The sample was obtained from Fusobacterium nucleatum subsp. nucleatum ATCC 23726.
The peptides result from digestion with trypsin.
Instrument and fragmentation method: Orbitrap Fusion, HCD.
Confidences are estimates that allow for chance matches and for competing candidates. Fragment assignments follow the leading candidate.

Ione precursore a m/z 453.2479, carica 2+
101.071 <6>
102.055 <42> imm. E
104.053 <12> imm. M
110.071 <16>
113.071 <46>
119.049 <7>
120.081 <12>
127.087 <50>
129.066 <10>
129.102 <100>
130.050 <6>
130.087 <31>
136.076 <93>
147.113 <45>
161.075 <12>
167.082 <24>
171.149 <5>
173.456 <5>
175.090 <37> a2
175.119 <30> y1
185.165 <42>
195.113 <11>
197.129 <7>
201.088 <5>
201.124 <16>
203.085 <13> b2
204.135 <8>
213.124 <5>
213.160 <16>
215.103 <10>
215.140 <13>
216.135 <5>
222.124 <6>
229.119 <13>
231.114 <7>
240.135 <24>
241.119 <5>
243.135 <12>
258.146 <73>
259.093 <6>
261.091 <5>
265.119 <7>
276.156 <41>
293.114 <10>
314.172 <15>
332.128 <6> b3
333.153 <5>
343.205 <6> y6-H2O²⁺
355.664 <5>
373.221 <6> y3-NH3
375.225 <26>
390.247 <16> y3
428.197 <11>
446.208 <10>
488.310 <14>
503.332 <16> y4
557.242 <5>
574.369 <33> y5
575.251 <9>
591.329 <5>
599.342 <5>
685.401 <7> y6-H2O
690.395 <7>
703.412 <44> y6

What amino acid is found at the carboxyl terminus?
Arginine, R.

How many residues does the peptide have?
Residues: 8.

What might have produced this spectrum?
AMEALSKR (confident)

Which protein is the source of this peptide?
Small ribosomal subunit protein bS16 (rpsP, Q8RDV8), residues 21 to 28.